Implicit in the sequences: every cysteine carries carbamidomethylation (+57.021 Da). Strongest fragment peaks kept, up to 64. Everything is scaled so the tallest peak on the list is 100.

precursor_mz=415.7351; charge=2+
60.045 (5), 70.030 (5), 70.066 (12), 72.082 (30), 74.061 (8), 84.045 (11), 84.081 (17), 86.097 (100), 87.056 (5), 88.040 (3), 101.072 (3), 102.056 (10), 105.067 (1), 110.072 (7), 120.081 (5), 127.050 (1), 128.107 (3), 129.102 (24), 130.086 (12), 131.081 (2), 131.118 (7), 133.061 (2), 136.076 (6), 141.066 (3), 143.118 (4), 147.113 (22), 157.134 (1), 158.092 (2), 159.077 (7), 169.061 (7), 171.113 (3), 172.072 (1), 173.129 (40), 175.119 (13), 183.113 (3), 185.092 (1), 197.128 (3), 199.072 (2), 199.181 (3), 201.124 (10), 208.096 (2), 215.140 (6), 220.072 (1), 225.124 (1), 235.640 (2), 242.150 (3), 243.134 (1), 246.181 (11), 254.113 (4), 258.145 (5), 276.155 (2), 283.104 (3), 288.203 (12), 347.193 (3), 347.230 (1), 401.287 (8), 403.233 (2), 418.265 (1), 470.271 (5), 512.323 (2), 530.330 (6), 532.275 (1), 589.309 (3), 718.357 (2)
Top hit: LQEIAEK, probability 0.75; else LQEAIEK, probability 0.15
The evidence is split between these peptides.
Explained peaks (first sequence): 84.045 (imm E-H2O), 84.081 (imm K-NH3), 86.097 (imm L/I), 101.072 (imm Q), 102.056 (imm E), 129.102 (y1-H2O), 130.086 (y1-NH3), 147.113 (y1), 225.124 (b2-NH3), 242.150 (b2), 258.145 (y2-H2O), 276.155 (y2), 347.193 (y3)

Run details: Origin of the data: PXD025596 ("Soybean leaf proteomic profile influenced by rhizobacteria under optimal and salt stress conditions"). Taxonomy: Glycine max. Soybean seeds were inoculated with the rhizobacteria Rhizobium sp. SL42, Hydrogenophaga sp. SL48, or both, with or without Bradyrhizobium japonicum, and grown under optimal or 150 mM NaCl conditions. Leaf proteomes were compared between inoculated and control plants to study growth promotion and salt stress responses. Sample details: material: leaf; setting: growth chamber, vermiculite; time: 28 days after planting. Digest: trypsin. Acquisition instrument: Q Exactive HF.